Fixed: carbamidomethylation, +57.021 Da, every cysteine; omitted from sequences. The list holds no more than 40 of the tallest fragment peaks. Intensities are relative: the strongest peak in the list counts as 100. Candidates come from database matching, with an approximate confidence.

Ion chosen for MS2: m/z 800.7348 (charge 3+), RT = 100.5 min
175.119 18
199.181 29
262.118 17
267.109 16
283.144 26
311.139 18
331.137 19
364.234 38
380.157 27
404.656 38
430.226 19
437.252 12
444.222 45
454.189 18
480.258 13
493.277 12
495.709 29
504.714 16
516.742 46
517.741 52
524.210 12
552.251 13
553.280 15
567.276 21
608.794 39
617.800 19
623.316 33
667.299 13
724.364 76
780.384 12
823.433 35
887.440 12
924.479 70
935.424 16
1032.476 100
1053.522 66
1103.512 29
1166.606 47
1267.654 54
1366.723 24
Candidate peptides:
1. ILHEAEGHM(ox)VTLETVTGEVYR - 99%
Modified residues: oxidation on M9; Calculated mass: 2399.1791 Da; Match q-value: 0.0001
Labelled peaks:
175.119 18 y1
199.181 29 a2
262.118 17 n/a
267.109 16 int(HE)
283.144 26 n/a
311.139 18 n/a
331.137 19 n/a
364.234 38 b3
380.157 27 n/a
404.656 38 n/a
430.226 19 n/a
437.252 12 y3
444.222 45 b8 2+
454.189 18 n/a
480.258 13 n/a
493.277 12 b4
495.709 29 n/a
504.714 16 n/a
516.742 46 n/a
517.741 52 b9 2+
524.210 12 n/a
552.251 13 n/a
553.280 15 n/a
567.276 21 b10 2+
608.794 39 b11-H2O 2+
617.800 19 b11 2+
623.316 33 y5
667.299 13 n/a
724.364 76 y6
780.384 12 b14-H2O 2+
823.433 35 y7
887.440 12 b8
924.479 70 y8
935.424 16 n/a
1032.476 100 n/a
1053.522 66 y9
1103.512 29 n/a
1166.606 47 y10
1267.654 54 y11
1366.723 24 y12

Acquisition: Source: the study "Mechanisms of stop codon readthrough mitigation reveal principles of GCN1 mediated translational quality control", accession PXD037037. Organisms in this study: Caenorhabditis elegans and Homo sapiens. Proteolytic enzyme: trypsin. Mass spectrometer Q Exactive HF, fragmentation HCD.